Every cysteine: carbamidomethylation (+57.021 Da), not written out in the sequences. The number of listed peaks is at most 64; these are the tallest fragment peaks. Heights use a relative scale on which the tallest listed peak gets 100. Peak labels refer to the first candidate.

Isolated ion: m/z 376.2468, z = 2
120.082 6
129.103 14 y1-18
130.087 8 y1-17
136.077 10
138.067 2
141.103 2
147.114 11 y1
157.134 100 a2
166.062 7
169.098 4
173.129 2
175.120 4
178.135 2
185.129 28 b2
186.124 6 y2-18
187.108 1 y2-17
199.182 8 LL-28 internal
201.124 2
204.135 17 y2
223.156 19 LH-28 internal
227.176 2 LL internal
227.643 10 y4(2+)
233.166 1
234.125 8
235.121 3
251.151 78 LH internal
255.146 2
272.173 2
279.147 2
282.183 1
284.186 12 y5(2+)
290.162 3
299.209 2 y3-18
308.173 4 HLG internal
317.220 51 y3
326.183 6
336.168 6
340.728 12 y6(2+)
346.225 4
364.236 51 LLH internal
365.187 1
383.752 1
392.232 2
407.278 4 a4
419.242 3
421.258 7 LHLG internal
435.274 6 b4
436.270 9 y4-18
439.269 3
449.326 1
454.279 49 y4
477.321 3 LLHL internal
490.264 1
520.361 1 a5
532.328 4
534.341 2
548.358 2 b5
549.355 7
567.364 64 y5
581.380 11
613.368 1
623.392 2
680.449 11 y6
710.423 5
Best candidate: ALLHLGK
Posterior probability: 99%
PTMs: none | Chemical formula: C35H62N10O8 | Theoretical neutral mass: 750.4752 Da | Matched intensity: 83% | Backbone bonds with an ion: 6 of 6 | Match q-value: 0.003 | Measured neutral mass: 750.479 Da

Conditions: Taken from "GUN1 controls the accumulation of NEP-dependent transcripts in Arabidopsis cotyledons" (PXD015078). Taxon: Arabidopsis thaliana. The sample: strain: Col-0; genotype: wild type; material: seedlings (cotyledons); treatment: lincomycin; time: 6 days after sowing; extract: soluble protein fraction. Enzyme used for proteolysis: trypsin. The mass spectrometer used for acquisition was Q Exactive.